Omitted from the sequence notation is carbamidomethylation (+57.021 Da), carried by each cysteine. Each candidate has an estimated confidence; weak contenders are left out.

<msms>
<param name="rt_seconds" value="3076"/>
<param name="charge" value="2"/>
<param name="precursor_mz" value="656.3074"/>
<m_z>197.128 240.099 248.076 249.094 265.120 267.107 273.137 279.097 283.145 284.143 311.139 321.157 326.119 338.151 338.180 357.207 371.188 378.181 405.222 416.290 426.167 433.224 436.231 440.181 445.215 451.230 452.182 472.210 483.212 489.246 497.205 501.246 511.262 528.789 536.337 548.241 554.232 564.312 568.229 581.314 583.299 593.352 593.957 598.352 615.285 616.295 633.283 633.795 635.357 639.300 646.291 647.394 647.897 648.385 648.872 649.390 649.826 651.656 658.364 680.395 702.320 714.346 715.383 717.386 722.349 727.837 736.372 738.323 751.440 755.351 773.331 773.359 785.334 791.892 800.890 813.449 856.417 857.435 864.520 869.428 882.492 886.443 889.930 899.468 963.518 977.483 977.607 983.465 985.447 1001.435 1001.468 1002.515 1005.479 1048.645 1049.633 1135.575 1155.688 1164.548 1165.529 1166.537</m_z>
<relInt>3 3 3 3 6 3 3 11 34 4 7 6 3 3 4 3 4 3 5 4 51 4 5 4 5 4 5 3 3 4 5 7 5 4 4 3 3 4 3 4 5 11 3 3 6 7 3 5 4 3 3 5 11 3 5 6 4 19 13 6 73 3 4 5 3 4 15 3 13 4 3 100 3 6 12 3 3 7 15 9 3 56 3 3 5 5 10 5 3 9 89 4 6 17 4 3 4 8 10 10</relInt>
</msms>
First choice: FYDLASNYYR [99%]
Chemical formula: C62H82N14O18; Theoretical neutral mass: 1310.5932 Da; Precursor error: +5.4 ppm; Backbone bonds with an ion: 7 of 9; Neutral mass: 1310.600 Da; Order taken from the database: F1-Y2, Y9-R10
Ions assigned:
mz,ion
338.180,y_2 +YR
501.246,y_3 +Y
615.285,y_4 +N
702.320,y_5 +S
773.359,y_6 +A
886.443,y_7 +L
1001.468,y_8 +D
311.139,b_2 +FY
426.167,b_3 +D
321.157,y_2-NH3
755.351,y_6-H2O
378.181,y_6-H2O 2+
983.465,y_8-H2O
283.145,a_2
279.097,YD internal

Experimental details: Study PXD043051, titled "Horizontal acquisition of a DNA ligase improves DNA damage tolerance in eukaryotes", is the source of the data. The biological source of the sample is Adineta vaga. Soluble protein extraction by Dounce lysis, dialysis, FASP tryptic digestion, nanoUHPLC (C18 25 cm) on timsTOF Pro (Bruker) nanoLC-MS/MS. Sample conditions: material: whole animal soluble protein extract. The digesting enzyme was trypsin. MS used: timsTOF Pro.